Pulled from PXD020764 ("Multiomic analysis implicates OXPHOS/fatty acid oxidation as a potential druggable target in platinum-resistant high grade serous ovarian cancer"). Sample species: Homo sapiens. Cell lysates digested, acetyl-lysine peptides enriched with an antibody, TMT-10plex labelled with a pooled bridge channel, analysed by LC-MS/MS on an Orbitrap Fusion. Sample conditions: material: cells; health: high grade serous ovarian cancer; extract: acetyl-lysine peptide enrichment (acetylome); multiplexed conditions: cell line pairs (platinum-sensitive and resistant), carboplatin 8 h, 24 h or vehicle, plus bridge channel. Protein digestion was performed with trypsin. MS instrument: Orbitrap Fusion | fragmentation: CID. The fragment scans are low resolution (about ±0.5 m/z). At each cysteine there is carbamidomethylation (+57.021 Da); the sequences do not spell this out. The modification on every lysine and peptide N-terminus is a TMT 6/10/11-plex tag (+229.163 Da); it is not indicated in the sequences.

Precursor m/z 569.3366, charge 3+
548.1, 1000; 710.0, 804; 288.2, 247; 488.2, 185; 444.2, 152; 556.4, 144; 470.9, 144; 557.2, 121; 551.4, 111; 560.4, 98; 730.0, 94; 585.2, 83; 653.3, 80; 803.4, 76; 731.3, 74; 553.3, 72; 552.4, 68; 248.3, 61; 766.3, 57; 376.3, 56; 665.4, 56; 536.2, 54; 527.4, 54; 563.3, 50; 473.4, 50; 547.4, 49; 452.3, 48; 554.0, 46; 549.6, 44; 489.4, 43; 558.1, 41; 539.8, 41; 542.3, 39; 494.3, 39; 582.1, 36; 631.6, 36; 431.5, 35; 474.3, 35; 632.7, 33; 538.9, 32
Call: AFELLHLHLDLR, 0.90
Modifications: only the fixed ones
Chemical formula: C77[13C]4H129N20[15N]O19
Monoisotopic mass: 1704.9878 Da
Error: +0.1 ppm
Share of listed intensity explained: 35%
Cleavages seen: 4 of 11
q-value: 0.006
Taxon: Homo sapiens
Measured neutral mass: 1704.988 Da
Order not fixed by the main ion series: A1-L5, H8-D10, L11-R12
Identified fragments: 288.2 is y2 +LR | 653.3 is y5 +HLD | 452.3 is y7++ +HL | 803.4 is b5 | 470.9 is b6++ +H | 527.4 is b7++ +L | 710.0 is b10++ +HLD | 556.4 is y9-H2O++